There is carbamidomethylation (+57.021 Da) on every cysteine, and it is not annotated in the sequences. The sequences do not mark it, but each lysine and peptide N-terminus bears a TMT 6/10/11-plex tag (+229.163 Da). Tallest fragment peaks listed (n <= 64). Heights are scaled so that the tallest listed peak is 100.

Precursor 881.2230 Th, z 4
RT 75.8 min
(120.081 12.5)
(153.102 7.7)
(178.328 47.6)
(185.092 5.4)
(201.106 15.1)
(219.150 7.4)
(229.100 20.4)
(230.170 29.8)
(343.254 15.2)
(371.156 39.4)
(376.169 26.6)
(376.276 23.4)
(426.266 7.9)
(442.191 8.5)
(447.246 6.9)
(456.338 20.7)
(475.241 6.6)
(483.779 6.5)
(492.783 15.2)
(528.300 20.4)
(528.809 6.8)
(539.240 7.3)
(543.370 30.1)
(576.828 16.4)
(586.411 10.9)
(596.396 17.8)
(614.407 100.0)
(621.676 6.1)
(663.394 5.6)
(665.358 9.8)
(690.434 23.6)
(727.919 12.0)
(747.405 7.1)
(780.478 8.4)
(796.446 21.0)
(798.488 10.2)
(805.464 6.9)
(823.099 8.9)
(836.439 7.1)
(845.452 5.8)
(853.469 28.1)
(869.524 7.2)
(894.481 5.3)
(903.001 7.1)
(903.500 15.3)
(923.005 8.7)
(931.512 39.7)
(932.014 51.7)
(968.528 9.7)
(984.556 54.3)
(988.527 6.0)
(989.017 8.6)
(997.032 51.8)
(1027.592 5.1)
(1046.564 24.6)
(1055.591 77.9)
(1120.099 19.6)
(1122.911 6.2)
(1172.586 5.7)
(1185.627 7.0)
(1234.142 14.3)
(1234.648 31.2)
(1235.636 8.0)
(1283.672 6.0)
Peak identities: 376.276 y1; 690.434 y4; 805.464 y5; 968.528 y6; 663.394 y7^2+; 727.919 y8^2+; 796.446 y9^2+; 853.469 y10^2+; 903.001 y11^2+; 931.512 y12^2+; 997.032 y13^2+; 1046.564 y14^2+; 1120.099 y15^2+; 1185.627 y16^2+; 1234.142 y17^2+; 823.099 y17^3+; 343.254 b1; 456.338 b2; 543.370 b3; 614.407 b4; 798.488 b6; 869.524 b7; 984.556 b8; 1055.591 b9; 894.481 y11-17^2+; 923.005 y12-17^2+; 988.527 y13-17^2+; 596.396 b4-18; 780.478 b6-18; 586.411 a4; 1027.592 a9; 185.092 PS internal; 201.106 PM-28 internal; 229.100 PM internal; 371.156 PSAD internal; 376.169 PMF internal; 442.191 PSADA internal; 475.241 PMFV internal; 120.081 F immonium; 230.170 intact tag; 903.500 y11^2+ isotope; 932.014 y12^2+ isotope; 1234.648 y17^2+ isotope
Potential peptides:
1. IISAPSADAPMFVMGVNHEKYDNSLK - 99%
PTMs: only the fixed ones; Precursor error: -1.1 ppm; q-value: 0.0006; Protein: Glyceraldehyde-3-phosphate dehydrogenase (GAPDH, P04406); Precursor neutral mass: 3520.863 Da

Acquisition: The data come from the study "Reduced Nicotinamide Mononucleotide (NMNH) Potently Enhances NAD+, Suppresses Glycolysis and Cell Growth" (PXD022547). This sample is of Homo sapiens origin. Protease: trypsin. The measurements used Orbitrap Fusion Lumos as the mass spectrometer and HCD for fragmentation.